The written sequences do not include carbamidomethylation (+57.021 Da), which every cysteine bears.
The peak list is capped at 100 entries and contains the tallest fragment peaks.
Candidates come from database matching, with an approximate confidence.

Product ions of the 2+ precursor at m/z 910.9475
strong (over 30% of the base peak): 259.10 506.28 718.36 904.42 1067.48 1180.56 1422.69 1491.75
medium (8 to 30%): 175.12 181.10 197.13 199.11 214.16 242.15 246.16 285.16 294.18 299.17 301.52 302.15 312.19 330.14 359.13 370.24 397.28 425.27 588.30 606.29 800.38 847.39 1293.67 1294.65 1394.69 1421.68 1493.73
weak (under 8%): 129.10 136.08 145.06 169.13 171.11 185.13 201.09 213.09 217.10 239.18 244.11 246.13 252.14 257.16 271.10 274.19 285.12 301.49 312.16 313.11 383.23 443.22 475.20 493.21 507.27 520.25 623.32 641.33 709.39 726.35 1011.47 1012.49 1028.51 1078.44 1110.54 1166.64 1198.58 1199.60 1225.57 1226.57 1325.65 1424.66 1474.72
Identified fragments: 1067.48: y9, 904.42: y8, 1491.75: y13, 1180.56: y10, 718.36: y6, 259.10: b3, 506.28: y4, 330.14: b4, 175.12: y1, 294.18: int PTL-18, 312.19: int PTL, 1394.69: y12, 181.10: int PT-18, 847.39: y7, 302.15: a4, 425.27: int PTLL, 199.11: int PT, 257.16: y2-17, 1474.72: y13-17, 171.11: int PT-28, 623.32: b7-18, 641.33: b7, 145.06: b2, 313.11: b4-17, 136.08: Y immonium, 383.23: int APTL, 213.09: int PD, 274.19: y2
Top hit: SGNAPTLLYGEPDMTVR (firm)
Mods: none
Molecular formula: C78H125N21O27S
Share of listed intensity explained: 61%
Bonds covered: 12 of 16
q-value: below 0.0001
Residues the ladder does not order: S1-G2, T6-L7, P12-D13, M14-T15
Probable second peptide in the scan: LAGGVPVDVVADETTGYR, charge 2, m/z 909.97; its peaks: 185.13: b2, 242.15: b3, 299.17: b4, 709.39: b8, 726.35: y6, 1110.54: y10, 1225.57: y11, 1421.68: y13

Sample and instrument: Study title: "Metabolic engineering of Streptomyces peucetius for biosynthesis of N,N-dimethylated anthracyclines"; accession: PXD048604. The sample was taken from Streptomyces peucetius subsp. caesius. Proteolytic enzyme: trypsin. Mass spectrometer: Q Exactive HF. Fragmentation method: HCD.